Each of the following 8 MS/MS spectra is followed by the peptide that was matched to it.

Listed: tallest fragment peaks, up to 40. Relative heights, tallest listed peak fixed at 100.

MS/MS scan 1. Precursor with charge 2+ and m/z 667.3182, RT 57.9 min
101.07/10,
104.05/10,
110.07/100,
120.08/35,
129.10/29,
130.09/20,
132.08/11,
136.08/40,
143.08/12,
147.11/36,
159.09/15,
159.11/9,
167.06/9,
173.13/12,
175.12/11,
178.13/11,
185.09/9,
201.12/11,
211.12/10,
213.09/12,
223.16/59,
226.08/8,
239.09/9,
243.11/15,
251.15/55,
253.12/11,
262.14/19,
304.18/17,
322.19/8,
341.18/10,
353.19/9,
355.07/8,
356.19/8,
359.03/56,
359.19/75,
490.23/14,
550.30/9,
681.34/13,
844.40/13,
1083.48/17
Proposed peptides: {"HLALDMYMPDK": 0.99}
Cleavages seen: 8 of 10; Residues the ladder does not order: H1-L2, L4-D5
Ions assigned:
- immonium M, 104.05
- immonium H, 110.07
- y1-H2O+, 129.10
- y1-NH3+, 130.09
- immonium Y, 136.08
- y1+, 147.11
- internal-PD-CO, 185.09
- internal-PD, 213.09
- a2+, 223.16
- b2+, 251.15
- y2+, 262.14
- b3-H2O+, 304.18
- b3+, 322.19
- y3-H2O+, 341.18
- y3+, 359.19
- y4+, 490.23
- b5+, 550.30
- b6+, 681.34
- b7+, 844.40
- y9+, 1083.48

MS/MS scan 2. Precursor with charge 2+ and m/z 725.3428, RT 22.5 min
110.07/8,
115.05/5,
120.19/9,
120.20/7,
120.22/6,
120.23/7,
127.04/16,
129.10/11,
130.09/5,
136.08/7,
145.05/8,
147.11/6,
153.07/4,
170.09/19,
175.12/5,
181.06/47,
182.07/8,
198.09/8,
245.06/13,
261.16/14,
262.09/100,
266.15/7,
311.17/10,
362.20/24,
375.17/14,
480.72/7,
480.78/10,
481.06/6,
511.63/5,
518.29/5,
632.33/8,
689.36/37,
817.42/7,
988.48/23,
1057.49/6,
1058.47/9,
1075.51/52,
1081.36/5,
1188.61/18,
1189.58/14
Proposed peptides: {"NM[Oxidation]ISGNQGGGGVTGGK": 0.99}
Cleavages seen: 10 of 15; Residues the ladder does not order: N1-M2, G5-N6, G11-V12
Ions assigned:
- internal-GG, 115.05
- y1-H2O+, 129.10
- y1-NH3+, 130.09
- y1+, 147.11
- b2-CH4SO+, 198.09
- b2-NH3+, 245.06
- y3+, 261.16
- b2+, 262.09
- b3-CH4SO+, 311.17
- y4+, 362.20
- b3+, 375.17
- y6+, 518.29
- y8+, 632.33
- y9+, 689.36
- y10+, 817.42
- y12+, 988.48
- y13+, 1075.51

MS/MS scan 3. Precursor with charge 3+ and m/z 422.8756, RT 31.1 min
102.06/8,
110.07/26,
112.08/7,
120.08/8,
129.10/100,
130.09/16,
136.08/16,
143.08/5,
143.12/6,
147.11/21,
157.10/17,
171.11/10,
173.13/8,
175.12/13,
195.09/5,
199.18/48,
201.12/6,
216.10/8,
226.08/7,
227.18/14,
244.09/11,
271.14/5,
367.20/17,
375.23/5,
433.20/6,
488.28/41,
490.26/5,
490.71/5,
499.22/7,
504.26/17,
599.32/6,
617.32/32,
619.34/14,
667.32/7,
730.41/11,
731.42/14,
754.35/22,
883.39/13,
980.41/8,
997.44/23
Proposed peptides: {"IGVNESYHGYK": 0.99}
Cleavages seen: 8 of 10; Residues the ladder does not order: I1-G2, G9-Y10
Ions assigned:
- immonium E, 102.06
- immonium H, 110.07
- y1-H2O+, 129.10
- y1-NH3+, 130.09
- immonium Y, 136.08
- a2+, 143.12
- y1+, 147.11
- b2+, 171.11
- internal-GVN, 271.14
- y3+, 367.20
- y7-H2O++, 433.20
- y8-NH3++, 490.71
- y8++, 499.22
- y4+, 504.26
- y5+, 667.32
- y6+, 754.35
- y7+, 883.39
- y8-NH3+, 980.41
- y8+, 997.44

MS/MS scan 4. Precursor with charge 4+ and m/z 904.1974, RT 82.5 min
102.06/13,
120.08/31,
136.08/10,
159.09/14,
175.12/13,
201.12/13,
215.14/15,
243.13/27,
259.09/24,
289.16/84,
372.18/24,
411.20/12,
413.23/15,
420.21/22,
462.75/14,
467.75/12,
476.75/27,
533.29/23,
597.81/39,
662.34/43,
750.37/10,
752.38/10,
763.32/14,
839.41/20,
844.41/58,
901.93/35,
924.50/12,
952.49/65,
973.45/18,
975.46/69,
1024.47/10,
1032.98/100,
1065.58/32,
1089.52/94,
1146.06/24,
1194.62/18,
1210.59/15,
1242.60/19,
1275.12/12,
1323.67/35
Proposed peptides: {"AANRPQNSLLEEILDFDSTTRPTAPITEEDNR": 0.99}
Cleavages seen: 18 of 31; Residues the ladder does not order: A1-R4, P5-N7, S18-T19, T20-R21, P22-A24, P25-I26, T27-D30
Ions assigned:
- immonium E, 102.06
- immonium F, 120.08
- y1+, 175.12
- internal-SL, 201.12
- internal-IT, 215.14
- internal-LE, 243.13
- internal-EE, 259.09
- y2+, 289.16
- internal-LEE, 372.18
- b8-H2O++, 411.20
- b4+, 413.23
- b8++, 420.21
- b9-H2O++, 467.75
- b9++, 476.75
- b10++, 533.29
- b11++, 597.81
- b12++, 662.34
- y13++, 750.37
- b7+, 752.38
- y6+, 763.32
- b8+, 839.41
- y15++, 844.41
- y16++, 901.93
- a9+, 924.50
- b9+, 952.49
- y8+, 973.45
- y17++, 975.46
- y18-NH3++, 1024.47
- y18++, 1032.98
- b10+, 1065.58
- y19++, 1089.52
- y20++, 1146.06
- b11+, 1194.62
- y21++, 1210.59
- y11+, 1242.60
- b12+, 1323.67

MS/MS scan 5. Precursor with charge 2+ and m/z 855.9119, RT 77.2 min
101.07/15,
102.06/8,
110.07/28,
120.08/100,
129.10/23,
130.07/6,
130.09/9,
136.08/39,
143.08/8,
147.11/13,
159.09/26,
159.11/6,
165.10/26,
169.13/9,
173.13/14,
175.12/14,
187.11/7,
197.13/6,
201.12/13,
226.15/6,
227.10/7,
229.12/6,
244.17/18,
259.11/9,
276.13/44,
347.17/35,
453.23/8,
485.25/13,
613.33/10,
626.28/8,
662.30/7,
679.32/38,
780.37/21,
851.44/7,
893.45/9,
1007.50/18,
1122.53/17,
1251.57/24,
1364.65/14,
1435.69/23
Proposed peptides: {"FQALEDNLTPEMFR": 0.99}
Cleavages seen: 10 of 13; Residues the ladder does not order: F1-Q2, P10-E11, M12-F13
Ions assigned:
- immonium Q, 101.07
- immonium E, 102.06
- immonium F, 120.08
- y1+, 175.12
- internal-PE, 227.10
- b2-NH3+, 259.11
- b2+, 276.13
- b3+, 347.17
- y3+, 453.23
- y5-NH3+, 662.30
- y5+, 679.32
- y6+, 780.37
- y7+, 893.45
- y8+, 1007.50
- y9+, 1122.53
- y10+, 1251.57
- y11+, 1364.65
- y12+, 1435.69

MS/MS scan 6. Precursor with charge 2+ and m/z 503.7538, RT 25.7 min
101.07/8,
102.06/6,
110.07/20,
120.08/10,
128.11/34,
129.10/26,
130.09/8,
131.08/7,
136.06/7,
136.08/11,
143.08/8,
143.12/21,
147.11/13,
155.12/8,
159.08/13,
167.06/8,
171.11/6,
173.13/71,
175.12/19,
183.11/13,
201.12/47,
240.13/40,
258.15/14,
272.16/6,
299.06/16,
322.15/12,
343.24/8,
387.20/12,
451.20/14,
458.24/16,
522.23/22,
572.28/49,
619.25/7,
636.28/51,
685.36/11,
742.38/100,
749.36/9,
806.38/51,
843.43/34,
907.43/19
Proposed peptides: {"VTGLNAEM[Oxidation]R": 0.99}
Cleavages seen: 8 of 8; Residues the ladder does not order: none
Ions assigned:
- immonium E, 102.06
- internal-TG-CO, 131.08
- internal-GL-CO, 143.12
- internal-TG, 159.08
- internal-GL, 171.11
- a2+, 173.13
- y1+, 175.12
- b2-H2O+, 183.11
- b2+, 201.12
- b3-H2O+, 240.13
- internal-TGL, 272.16
- y2+, 322.15
- y3+, 451.20
- y4-CH4SO+, 458.24
- y4+, 522.23
- y5-CH4SO+, 572.28
- y5-NH3+, 619.25
- y5+, 636.28
- y6-CH4SO+, 685.36
- y7-CH4SO+, 742.38
- y6+, 749.36
- y7+, 806.38
- y8-CH4SO+, 843.43
- y8+, 907.43

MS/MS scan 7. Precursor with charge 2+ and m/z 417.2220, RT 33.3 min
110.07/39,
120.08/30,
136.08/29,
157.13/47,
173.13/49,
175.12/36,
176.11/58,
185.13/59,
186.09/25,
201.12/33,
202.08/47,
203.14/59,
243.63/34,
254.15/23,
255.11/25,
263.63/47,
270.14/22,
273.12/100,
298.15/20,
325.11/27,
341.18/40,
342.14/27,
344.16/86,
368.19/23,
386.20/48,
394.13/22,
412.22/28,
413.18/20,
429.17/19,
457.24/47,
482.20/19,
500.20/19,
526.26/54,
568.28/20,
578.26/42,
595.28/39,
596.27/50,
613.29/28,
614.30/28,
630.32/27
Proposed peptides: {"IASNASSIA": 0.98}
Cleavages seen: 4 of 8; Residues the ladder does not order: I1-A2, S3-N4, I8-A9
Ions assigned:
- a2+, 157.13
- b2+, 185.13
- y2+, 203.14
- b3-H2O+, 254.15
- internal-ASN, 273.12
- internal-ASNA, 344.16
- b4-H2O+, 368.19
- b4+, 386.20
- b5+, 457.24
- b6-H2O+, 526.26
- b7-H2O+, 613.29

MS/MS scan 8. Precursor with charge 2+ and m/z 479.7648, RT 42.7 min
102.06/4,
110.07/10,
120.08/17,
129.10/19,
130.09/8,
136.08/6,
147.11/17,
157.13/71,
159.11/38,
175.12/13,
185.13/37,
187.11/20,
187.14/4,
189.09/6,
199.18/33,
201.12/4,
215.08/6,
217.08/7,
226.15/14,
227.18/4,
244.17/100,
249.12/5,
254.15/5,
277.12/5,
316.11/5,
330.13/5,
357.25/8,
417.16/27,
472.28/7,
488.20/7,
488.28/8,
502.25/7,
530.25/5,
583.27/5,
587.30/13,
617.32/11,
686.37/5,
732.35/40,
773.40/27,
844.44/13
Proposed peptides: {"LASVDDIPK selected as M+1": 0.90, "LIDEALER": 0.05}
Cleavages seen: 8 of 8; Residues the ladder does not order: none
Ions assigned, assuming the first:
- y1-H2O+, 129.10
- y1-NH3+, 130.09
- y1+, 147.11
- a2+, 157.13
- internal-SV-CO, 159.11
- b2+, 185.13
- internal-SV, 187.11
- y2-H2O+, 226.15
- y2+, 244.17
- b3-H2O+, 254.15
- internal-VDD, 330.13
- y3+, 357.25
- internal-SVDD, 417.16
- y4+, 472.28
- b6-H2O+, 583.27
- y5+, 587.30
- y6+, 686.37
- y7+, 773.40
- y8+, 844.44

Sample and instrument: Sample organism: Drosophila melanogaster. The peptides come from proteins digested with trypsin. Spectra from Q Exactive, fragmentation method HCD.